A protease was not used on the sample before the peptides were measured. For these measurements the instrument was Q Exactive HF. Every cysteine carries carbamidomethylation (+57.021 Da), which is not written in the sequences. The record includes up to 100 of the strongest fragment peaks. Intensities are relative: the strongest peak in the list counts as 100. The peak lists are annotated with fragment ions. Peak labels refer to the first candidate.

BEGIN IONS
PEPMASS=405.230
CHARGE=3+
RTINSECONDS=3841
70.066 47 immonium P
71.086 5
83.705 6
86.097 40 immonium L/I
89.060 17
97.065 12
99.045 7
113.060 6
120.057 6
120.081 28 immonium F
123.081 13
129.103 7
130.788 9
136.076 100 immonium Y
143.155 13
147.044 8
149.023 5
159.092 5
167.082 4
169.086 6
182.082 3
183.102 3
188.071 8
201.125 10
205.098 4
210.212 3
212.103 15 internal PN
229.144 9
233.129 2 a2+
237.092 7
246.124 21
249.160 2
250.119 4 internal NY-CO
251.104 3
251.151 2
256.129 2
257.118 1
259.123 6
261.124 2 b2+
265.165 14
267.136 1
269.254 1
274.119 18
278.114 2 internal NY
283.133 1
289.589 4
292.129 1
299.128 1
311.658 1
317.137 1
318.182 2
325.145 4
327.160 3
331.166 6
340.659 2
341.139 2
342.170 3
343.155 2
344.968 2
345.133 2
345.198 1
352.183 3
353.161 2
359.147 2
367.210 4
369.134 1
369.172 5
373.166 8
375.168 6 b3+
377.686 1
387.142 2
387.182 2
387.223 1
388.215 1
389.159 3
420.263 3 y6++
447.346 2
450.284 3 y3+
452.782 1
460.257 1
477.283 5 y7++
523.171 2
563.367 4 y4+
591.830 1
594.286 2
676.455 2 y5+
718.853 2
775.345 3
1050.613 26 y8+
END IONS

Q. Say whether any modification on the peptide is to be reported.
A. No.

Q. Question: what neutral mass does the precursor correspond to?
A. 1212.668 Da. Working: subtract the proton mass 1.00728 from the m/z, then multiply by 3.

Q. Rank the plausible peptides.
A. YPNYLIRKF (confidence 99%)